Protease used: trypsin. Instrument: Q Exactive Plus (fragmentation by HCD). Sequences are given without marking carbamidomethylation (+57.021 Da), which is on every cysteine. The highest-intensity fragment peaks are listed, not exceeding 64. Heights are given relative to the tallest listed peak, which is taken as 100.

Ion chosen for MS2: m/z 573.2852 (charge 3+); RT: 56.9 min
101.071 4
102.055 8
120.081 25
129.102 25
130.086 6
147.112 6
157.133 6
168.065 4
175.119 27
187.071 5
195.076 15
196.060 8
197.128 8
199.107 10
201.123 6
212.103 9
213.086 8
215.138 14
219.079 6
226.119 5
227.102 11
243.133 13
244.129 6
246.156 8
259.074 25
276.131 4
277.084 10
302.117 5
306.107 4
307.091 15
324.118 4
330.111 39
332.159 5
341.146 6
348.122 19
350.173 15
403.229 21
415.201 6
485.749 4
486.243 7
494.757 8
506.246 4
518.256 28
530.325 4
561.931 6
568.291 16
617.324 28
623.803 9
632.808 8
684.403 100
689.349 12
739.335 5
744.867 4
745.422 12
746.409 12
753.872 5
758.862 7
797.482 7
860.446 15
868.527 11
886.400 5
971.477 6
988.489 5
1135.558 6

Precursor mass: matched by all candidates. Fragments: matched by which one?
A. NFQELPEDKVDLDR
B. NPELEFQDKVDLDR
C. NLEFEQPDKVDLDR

B, NPELEFQDKVDLDR. Matching the b and y ions to the spectrum gives 6 for A, 14 for B and 6 for C.

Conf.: 99%
Annotated peaks:
mz,ion
101.071,imm(Q)
102.055,imm(E)
120.081,imm(F)
175.119,y1
195.076,b2-17
212.103,b2
324.118,b3-17
341.146,b3
403.229,y3
485.749,y8-18^2
486.243,y8-17^2
494.757,y8^2
518.256,y4
568.291,y9^2
617.324,y5
623.803,y10-18^2
632.808,y10^2
689.349,y11^2
744.867,y12-18^2
745.422,y6
753.872,y12^2
860.446,y7
971.477,y8-17
1135.558,y9
Probable second peptide in the scan: EM(+15.99)AIPVLEAR, charge 2, m/z 572.81; its peaks: y2 246.156, b2 277.084, b3 348.122, y6 684.403, y7 797.482, y8 868.527